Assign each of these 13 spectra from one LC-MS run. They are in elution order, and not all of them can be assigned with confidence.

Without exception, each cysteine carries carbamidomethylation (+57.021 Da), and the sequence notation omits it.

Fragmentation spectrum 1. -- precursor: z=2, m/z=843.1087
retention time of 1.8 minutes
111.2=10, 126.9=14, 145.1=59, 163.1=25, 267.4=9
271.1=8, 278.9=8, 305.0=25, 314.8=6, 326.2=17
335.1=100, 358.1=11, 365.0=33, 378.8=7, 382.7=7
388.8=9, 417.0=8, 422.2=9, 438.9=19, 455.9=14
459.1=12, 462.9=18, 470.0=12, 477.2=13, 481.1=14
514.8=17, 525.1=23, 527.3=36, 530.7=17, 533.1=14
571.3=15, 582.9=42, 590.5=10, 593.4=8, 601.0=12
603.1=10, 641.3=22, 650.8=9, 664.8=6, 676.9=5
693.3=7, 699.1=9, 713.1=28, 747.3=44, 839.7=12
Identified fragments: no assignments
Sequence: not identified

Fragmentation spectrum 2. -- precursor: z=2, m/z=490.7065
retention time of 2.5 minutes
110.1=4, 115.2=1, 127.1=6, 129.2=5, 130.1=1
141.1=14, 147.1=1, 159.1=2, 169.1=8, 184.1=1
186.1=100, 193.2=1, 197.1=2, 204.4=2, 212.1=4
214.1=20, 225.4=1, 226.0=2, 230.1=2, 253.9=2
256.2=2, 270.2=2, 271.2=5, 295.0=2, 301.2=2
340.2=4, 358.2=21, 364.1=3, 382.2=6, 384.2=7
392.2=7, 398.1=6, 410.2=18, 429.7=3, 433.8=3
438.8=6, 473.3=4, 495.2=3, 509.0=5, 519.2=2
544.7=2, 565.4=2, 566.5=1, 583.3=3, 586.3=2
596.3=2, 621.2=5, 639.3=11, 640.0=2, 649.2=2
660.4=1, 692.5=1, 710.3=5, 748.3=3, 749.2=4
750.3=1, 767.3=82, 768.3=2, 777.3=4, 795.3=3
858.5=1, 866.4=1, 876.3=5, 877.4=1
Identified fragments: no assignments
Sequence: none found

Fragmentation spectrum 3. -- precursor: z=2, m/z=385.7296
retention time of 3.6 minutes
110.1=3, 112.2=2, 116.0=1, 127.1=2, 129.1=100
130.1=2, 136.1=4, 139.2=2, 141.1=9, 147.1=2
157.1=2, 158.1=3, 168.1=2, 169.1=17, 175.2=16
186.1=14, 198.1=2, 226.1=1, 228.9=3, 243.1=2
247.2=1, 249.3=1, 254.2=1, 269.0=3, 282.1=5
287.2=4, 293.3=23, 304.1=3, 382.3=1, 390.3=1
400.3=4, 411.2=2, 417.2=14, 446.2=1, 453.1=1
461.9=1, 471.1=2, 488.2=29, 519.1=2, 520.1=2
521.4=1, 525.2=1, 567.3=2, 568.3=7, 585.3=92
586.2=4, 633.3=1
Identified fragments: [(175.2, "y1 +R"), (488.2, "y4 +TVL"), (585.3, "y5 +P"), (293.3, "y5^2"), (186.1, "b2 +QG"), (169.1, "b2-NH3"), (586.2, "y5 iso1")]
Sequence: QGPTVLR [long shot, 30%]; alternatively QGPKNVK [long shot, 30%]
More than one sequence is compatible with the scan.

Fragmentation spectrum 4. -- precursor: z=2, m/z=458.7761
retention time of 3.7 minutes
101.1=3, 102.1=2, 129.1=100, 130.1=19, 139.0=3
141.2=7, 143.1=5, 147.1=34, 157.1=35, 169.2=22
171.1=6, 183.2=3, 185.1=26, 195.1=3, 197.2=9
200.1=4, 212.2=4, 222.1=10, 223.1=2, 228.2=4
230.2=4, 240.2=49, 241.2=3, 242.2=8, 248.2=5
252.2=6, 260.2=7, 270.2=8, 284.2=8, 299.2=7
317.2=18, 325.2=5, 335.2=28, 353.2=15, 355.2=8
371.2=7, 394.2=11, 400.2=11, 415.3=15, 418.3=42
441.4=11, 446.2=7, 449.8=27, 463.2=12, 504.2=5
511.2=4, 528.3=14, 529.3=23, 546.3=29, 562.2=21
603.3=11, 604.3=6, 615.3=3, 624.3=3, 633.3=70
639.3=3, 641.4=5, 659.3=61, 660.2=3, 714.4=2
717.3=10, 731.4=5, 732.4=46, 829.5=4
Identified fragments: [(147.1, "y1 +K"), (260.2, "y2 +L"), (317.2, "y3 +G"), (418.3, "y4 +T"), (546.3, "y5 +Q"), (659.3, "y6 +I"), (394.2, "y7^2 +K"), (371.2, "b3 +EKI"), (129.1, "y1-H2O"), (242.2, "y2-H2O"), (299.2, "y3-H2O"), (400.2, "y4-H2O"), (528.3, "y5-H2O"), (529.3, "y5-NH3"), (641.4, "y6-H2O"), (240.2, "b2-H2O"), (353.2, "b3-H2O"), (639.3, "b6-H2O"), (230.2, "a2"), (449.8, "p-H2O^2"), (660.2, "y6 iso1")]
Sequence: EKIQTGLK [near certain, 99%]

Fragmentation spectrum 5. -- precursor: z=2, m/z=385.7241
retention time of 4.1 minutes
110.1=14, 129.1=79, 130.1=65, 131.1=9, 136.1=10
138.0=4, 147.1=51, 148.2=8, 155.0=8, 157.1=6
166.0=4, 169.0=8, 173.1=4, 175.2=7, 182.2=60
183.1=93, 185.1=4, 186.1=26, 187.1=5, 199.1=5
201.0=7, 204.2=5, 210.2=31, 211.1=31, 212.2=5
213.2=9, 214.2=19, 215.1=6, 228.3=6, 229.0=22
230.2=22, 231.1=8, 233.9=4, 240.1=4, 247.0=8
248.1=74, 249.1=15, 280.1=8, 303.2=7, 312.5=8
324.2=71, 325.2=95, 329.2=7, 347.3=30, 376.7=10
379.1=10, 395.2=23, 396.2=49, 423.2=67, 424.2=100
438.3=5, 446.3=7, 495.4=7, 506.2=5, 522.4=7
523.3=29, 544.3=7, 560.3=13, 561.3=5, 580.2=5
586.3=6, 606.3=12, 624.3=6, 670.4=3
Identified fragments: no assignments
Sequence: not identified

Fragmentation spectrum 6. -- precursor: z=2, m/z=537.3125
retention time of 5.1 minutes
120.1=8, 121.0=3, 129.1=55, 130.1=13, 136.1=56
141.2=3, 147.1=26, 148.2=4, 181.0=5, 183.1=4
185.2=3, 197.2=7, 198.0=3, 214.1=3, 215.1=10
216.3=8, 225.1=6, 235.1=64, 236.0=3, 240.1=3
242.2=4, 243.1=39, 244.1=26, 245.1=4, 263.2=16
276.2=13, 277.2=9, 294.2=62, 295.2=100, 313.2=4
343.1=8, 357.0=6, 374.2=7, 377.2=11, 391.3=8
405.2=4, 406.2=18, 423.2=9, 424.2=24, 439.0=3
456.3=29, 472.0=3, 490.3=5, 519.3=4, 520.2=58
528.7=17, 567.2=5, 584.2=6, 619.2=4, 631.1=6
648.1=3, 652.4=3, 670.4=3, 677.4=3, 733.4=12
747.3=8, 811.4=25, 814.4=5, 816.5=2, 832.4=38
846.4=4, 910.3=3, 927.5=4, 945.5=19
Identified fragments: no assignments
Sequence: no confident match

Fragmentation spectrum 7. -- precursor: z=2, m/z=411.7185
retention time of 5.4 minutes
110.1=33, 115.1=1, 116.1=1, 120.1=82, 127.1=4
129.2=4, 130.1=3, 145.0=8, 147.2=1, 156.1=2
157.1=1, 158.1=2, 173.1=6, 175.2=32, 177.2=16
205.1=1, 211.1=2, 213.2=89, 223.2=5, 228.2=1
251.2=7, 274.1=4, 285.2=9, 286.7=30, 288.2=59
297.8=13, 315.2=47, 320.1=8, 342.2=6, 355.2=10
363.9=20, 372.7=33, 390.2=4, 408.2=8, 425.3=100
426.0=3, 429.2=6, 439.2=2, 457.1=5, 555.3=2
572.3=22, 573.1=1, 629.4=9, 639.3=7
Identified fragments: no assignments
Sequence: unassigned

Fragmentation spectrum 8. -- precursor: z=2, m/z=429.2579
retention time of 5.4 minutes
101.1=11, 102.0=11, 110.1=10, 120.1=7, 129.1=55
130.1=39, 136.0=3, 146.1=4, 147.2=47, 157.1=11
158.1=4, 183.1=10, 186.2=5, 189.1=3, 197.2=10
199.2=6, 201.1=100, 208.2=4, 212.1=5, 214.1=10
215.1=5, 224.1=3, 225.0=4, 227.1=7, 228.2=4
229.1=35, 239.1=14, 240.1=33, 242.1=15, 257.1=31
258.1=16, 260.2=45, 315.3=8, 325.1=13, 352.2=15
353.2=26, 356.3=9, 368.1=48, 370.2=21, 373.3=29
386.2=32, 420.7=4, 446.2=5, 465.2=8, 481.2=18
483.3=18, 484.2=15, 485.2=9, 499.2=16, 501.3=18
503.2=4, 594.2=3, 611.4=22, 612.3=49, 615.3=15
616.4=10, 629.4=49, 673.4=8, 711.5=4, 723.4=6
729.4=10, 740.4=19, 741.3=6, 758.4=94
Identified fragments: [(147.2, "y1 +K"), (260.2, "y2 +L"), (373.3, "y3 +I"), (501.3, "y4 +Q"), (629.4, "y5 +Q"), (315.3, "y5^2"), (758.4, "y6 +E"), (229.1, "b2 +VE"), (711.5, "b6"), (129.1, "y1-H2O"), (740.4, "y6-H2O"), (201.1, "a2"), (741.3, "y6-H2O iso1")]
Sequence: VEQQILK [very likely, 90%]

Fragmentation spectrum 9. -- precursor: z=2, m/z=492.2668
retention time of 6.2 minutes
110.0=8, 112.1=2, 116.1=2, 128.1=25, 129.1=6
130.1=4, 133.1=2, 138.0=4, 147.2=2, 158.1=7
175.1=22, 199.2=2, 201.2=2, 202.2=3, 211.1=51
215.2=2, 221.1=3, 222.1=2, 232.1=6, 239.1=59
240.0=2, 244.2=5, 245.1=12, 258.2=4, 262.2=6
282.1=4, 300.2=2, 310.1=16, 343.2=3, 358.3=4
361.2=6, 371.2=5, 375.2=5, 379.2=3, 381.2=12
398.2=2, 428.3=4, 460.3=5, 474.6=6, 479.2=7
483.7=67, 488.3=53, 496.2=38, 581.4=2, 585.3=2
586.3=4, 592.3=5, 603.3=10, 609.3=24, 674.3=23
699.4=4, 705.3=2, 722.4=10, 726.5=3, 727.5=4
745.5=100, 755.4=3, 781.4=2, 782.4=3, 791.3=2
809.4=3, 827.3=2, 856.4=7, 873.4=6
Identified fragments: [(175.1, "y1 +R"), (375.2, "y3 +AE"), (488.3, "y4 +L"), (245.1, "y4^2"), (745.5, "y6 +EK"), (239.1, "b2 +HT"), (496.2, "b4 +EK"), (609.3, "b5 +L"), (809.4, "b7 +AE"), (158.1, "y1-NH3"), (358.3, "y3-NH3"), (727.5, "y6-H2O"), (221.1, "b2-H2O"), (479.2, "b4-NH3"), (592.3, "b5-NH3"), (791.3, "b7-H2O"), (211.1, "a2"), (781.4, "a7"), (483.7, "p-H2O^2")]
Sequence: HTEKLAER [toss-up, 50%]

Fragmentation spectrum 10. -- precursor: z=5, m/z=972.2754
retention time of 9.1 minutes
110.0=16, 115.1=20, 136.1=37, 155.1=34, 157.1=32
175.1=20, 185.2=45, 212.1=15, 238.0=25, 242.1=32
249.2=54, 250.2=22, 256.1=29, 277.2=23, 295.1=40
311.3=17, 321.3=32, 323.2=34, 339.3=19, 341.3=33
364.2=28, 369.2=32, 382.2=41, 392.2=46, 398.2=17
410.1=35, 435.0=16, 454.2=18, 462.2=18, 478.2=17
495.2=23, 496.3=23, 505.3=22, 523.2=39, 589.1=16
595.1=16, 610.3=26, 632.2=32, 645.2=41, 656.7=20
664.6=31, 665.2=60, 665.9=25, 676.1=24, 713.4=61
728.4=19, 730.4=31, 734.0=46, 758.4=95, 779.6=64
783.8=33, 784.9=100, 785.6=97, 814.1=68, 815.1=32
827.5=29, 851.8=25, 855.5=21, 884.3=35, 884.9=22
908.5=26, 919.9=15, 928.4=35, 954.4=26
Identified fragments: no assignments
Sequence: unknown

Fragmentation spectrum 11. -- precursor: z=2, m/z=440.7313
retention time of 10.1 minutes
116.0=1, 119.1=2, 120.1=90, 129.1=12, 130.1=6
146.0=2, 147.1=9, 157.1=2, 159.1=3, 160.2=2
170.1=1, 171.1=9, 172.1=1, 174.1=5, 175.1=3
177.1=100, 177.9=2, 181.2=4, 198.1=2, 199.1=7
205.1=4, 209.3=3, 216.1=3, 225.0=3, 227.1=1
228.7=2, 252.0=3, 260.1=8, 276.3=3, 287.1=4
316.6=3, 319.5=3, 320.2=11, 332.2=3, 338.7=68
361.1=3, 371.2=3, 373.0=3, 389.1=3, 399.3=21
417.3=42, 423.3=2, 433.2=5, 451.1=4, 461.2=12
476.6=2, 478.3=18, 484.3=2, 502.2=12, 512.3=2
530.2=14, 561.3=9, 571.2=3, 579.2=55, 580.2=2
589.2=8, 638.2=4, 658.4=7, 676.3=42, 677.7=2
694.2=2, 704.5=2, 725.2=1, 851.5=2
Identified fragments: no assignments
Sequence: none found

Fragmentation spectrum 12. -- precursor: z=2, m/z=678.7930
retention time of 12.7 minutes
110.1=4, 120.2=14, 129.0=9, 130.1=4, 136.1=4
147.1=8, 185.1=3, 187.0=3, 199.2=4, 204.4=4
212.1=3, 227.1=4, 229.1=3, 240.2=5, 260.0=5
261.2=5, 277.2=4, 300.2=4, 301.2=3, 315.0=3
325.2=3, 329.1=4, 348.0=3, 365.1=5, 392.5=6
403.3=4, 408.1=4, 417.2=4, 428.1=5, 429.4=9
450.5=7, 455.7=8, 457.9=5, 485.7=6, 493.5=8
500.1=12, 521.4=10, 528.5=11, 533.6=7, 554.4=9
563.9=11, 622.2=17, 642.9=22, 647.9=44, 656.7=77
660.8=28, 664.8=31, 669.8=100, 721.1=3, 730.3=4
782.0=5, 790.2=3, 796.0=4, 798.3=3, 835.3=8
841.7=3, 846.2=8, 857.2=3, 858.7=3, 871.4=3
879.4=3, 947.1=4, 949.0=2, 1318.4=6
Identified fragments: no assignments
Sequence: no reliable match

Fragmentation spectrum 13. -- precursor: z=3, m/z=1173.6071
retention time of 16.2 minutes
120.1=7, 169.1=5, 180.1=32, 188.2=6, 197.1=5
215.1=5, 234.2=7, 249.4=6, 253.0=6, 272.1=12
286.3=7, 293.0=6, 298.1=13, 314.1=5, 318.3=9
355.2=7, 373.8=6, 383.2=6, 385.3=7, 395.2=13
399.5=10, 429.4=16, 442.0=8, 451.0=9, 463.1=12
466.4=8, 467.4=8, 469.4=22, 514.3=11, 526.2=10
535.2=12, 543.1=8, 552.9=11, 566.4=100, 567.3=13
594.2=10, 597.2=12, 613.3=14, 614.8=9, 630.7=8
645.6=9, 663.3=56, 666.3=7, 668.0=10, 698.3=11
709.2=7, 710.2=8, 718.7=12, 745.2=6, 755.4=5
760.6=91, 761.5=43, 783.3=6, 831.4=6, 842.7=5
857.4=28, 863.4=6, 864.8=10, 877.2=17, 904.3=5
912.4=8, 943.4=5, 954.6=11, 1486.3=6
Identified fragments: no assignments
Sequence: unidentified

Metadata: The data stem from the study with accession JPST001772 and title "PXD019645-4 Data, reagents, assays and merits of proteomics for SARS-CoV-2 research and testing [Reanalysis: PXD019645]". Protein digestion was performed with trypsin. The mass spectrometer used for acquisition was Orbitrap Fusion Lumos. Fragments were measured at unit resolution, so match them within 0.5 m/z.